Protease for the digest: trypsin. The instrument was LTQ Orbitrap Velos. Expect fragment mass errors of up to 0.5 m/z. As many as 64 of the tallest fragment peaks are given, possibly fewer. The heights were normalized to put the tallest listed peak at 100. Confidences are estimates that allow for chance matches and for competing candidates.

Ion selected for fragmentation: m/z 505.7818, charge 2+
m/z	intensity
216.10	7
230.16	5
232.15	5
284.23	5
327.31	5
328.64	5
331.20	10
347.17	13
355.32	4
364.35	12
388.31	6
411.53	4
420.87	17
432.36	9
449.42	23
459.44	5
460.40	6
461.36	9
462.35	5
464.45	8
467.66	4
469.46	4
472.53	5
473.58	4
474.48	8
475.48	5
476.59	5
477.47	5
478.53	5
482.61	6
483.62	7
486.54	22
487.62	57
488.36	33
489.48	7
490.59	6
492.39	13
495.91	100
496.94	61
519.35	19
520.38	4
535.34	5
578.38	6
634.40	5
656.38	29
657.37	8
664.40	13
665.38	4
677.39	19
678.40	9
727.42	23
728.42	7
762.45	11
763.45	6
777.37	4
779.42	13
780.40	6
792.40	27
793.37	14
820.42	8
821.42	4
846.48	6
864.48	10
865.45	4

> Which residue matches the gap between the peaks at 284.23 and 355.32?
With a residue mass of 71.04, alanine (A) matches the gap of 71.09.

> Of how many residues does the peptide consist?
Number of residues: 10.

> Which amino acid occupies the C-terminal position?
K, lysine.

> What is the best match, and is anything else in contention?
LGIAHGDTVK (99%)

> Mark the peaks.
284.23 b3, 327.31 a4, 347.17 y3, 355.32 b4, 364.35 y7²⁺, 420.87 y8²⁺, 449.42 y9²⁺, 492.39 b5, 519.35 y5, 520.38 y5 13C, 656.38 y6, 657.37 y6 13C, 664.40 b7, 665.38 b7 13C, 727.42 y7, 728.42 y7 13C, 846.48 b9-H2O, 864.48 b9, 865.45 b9 13C

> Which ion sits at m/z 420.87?
At m/z 420.87 the ion is y8²⁺, which denotes the last 8 residues (IAHGDTVK), charge 2+.

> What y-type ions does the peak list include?
y3, y5, y6, y7, y8 and y9.